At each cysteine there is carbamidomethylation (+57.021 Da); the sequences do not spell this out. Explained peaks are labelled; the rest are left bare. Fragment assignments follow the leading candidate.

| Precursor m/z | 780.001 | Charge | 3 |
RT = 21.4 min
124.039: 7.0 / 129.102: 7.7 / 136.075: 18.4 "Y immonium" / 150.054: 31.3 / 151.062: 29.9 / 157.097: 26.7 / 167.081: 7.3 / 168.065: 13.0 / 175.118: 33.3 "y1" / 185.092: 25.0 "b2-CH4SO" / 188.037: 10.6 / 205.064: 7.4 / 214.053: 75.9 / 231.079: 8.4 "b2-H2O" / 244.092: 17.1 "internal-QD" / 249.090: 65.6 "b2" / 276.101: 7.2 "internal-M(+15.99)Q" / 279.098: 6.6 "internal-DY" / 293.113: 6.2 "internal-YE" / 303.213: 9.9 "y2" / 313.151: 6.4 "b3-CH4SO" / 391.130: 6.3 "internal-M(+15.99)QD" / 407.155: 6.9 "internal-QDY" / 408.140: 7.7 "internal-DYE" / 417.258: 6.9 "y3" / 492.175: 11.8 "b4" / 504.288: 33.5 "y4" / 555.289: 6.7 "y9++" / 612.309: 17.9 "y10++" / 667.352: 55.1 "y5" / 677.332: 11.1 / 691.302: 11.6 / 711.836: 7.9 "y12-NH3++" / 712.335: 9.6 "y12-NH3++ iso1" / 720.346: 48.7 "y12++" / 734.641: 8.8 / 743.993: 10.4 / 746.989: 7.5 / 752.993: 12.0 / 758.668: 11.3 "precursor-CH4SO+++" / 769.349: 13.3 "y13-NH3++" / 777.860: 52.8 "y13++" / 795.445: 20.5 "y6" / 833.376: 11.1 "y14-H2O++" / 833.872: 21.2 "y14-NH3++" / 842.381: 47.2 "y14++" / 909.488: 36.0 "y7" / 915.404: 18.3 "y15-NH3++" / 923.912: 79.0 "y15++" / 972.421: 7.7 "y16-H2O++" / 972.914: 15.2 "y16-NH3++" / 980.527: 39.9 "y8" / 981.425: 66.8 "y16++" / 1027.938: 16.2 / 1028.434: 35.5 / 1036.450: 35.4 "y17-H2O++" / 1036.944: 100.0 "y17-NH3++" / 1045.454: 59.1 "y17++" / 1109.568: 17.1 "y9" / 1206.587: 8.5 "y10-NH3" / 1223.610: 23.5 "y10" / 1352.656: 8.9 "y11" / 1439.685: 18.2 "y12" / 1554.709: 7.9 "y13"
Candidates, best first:
- TM(+15.99)QDYEDSENEANKYSNKR | high
Chemical formula: C94H144N28O40S | Calculated monoisotopic mass: 2336.9815 Da | Bond coverage: 17 of 18 | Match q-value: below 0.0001 | Order not fixed by the main ion series: T1-M2

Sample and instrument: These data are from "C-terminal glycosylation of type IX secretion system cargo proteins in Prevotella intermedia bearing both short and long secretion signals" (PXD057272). Source organism: Prevotella intermedia ATCC 25611 = DSM 20706. The sample: strain: ATCC 25611; medium: brain-heart infusion and tryptic soy broth with hemin, vitamin K and cysteine; time: 24 h growth. Protease: trypsin. Spectra were acquired on Orbitrap Fusion Lumos.